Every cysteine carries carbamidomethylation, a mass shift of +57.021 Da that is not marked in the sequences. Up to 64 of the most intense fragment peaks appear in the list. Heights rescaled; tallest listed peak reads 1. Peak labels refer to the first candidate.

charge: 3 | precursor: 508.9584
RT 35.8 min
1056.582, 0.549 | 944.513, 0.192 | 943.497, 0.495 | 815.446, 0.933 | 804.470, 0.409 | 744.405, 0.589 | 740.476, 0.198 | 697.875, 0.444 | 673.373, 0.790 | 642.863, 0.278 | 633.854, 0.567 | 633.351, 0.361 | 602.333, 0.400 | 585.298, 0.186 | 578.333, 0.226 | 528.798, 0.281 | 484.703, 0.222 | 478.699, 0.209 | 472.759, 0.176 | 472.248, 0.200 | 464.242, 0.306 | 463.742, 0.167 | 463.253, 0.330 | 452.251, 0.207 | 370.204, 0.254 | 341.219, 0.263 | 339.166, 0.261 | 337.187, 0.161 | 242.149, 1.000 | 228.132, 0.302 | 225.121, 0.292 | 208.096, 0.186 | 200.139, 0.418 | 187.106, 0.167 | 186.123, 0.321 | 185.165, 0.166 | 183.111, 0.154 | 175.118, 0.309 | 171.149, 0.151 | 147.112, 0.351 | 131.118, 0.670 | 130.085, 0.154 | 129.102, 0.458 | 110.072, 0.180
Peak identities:
129.10: y(1)-H2O
130.09: y(1)-NH3
147.11: y(1)
200.14: int. QV-CO
225.12: b(2)-NH3
228.13: int. QV
242.15: b(2)
337.19: y(6)^2+
341.22: int. QVI
370.20: b(3)
452.25: b(4)-NH3
463.74: y(9)-NH3^2+
472.25: y(9)^2+
528.80: y(10)^2+
578.33: y(11)^2+
585.30: y(5)-NH3
602.33: y(5)
633.85: y(12)-NH3^2+
673.37: y(6)
697.88: y(13)-NH3^2+
744.41: y(7)
815.45: y(8)
943.50: y(9)
1056.58: y(10)
Interpretation: IQQVIQAAAQNGRK
Certainty: almost certain
Other candidates: -
Mods: none
Chemical formula: C64H113N23O20
Mass error: +0.1 ppm
Explained intensity: 65%
Bonds covered: 9 of 13
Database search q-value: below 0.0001
Protein: Ribonuclease J (rnj, A0ABN3ZBL5)
Residues: 239-252

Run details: Sample organism: Bacillus atrophaeus ATCC 9372. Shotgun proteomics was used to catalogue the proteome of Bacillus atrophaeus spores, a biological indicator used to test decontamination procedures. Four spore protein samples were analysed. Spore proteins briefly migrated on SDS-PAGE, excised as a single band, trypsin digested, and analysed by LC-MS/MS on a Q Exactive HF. The proteins were cleaved with trypsin. Which instrument? Q Exactive HF.